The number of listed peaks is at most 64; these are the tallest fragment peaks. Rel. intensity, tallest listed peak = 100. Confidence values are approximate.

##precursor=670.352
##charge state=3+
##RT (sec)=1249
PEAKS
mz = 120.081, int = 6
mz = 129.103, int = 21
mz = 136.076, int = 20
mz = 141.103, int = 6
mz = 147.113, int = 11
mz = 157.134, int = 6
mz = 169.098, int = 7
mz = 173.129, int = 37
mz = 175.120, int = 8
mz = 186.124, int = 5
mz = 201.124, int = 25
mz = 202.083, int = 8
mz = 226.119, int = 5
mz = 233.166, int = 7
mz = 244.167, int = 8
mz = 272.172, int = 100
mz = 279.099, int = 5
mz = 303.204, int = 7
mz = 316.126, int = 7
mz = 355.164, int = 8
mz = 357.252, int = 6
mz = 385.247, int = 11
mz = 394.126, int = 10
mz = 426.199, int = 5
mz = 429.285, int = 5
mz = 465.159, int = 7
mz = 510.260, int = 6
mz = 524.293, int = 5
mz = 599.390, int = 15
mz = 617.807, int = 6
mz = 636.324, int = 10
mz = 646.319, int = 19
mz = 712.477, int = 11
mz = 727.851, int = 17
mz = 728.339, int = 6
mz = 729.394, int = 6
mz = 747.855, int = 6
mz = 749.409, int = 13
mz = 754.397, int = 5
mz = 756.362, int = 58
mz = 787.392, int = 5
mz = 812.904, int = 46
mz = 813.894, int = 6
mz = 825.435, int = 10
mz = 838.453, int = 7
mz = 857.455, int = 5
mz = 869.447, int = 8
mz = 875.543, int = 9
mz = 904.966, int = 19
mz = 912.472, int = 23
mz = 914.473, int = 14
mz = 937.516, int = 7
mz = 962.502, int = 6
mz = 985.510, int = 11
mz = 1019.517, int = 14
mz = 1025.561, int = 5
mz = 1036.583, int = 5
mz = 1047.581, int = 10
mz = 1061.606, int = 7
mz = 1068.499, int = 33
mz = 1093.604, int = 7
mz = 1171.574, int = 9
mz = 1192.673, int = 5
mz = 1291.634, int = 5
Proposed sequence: TVAIIGYGSQGHAH[+15.9949]AQNLR (confidence 70%)
Precursor neutral mass: 2008.034 Da
Ion assignments:
mz,ion
136.076,imm Y
173.129,a(2)
175.120,y(1)
201.124,b(2)
244.167,a(3)
357.252,a(4)
385.247,b(4)
510.260,y(9)^2+
617.807,y(11)^2+
646.319,y(12)^2+
727.851,y(13)^2+
747.855,y(14)-17^2+
754.397,y(6)
756.362,y(14)^2+
812.904,y(15)^2+
825.435,y(7)
869.447,y(16)^2+
904.966,y(17)^2+
962.502,y(8)
1019.517,y(9)
1291.634,y(12)

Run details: Species in the dataset: Nitratidesulfovibrio vulgaris str. Hildenborough and Methanococcus maripaludis S2. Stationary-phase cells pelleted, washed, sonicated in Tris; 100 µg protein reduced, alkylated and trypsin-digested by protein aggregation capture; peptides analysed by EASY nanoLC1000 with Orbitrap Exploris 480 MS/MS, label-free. Experimental condition: material: whole cells; medium: CCMA medium, anaerobic, 37 °C; time: stationary phase. The digest was prepared with trypsin. Note that the data were acquired on Orbitrap Exploris 480 with HCD fragmentation.